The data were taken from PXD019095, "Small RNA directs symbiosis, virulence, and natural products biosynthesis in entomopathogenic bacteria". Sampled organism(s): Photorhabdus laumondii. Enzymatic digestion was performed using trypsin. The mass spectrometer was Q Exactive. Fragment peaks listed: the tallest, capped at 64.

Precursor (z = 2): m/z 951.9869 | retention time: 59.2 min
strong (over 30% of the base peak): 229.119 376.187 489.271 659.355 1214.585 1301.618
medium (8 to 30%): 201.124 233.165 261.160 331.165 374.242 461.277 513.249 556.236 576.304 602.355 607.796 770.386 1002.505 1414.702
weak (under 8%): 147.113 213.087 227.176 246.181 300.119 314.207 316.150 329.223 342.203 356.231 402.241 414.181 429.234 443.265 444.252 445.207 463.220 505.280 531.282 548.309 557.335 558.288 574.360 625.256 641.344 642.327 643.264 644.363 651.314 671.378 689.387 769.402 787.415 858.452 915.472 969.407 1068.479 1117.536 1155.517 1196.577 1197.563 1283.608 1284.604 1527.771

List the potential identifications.
DIFLLSPDSGAQPGMQVK (99%)

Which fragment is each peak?
147.113 (y1) | 201.124 (a2) | 213.087 (internal PD) | 227.176 (internal LL) | 229.119 (b2) | 233.165 (internal IF-CO) | 246.181 (y2) | 261.160 (internal IF) | 300.119 (internal SPD) | 314.207 (internal LLS) | 356.231 (y3-H2O) | 374.242 (y3) | 376.187 (b3) | 414.181 (internal QPGM) | 461.277 (a4) | 489.271 (b4) | 505.280 (y4) | 513.249 (internal PGMQV) | 556.236 (internal PDSGAQ) | 574.360 (a5) | 602.355 (b5) | 607.796 (y12++) | 642.327 (y6-NH3) | 651.314 (y13++) | 659.355 (y6) | 671.378 (b6-H2O) | 689.387 (b6) | 770.386 (y7-NH3) | 787.415 (y7) | 858.452 (y8) | 915.472 (y9) | 1002.505 (y10) | 1117.536 (y11) | 1196.577 (y12-H2O) | 1197.563 (y12-NH3) | 1214.585 (y12) | 1283.608 (y13-H2O) | 1284.604 (y13-H2O 13C) | 1301.618 (y13) | 1414.702 (y14)

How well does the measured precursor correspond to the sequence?
The calculated m/z comes out at 951.9851, for an error of +1.9 ppm.

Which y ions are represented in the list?
y1, y2, y3, y4, y6, y7, y8, y9, y10, y11, y12, y13 and y14.

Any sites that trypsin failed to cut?
Zero.

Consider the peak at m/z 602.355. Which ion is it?
m/z 602.355 represents b5, namely the first 5 residues (DIFLL), charge 1+.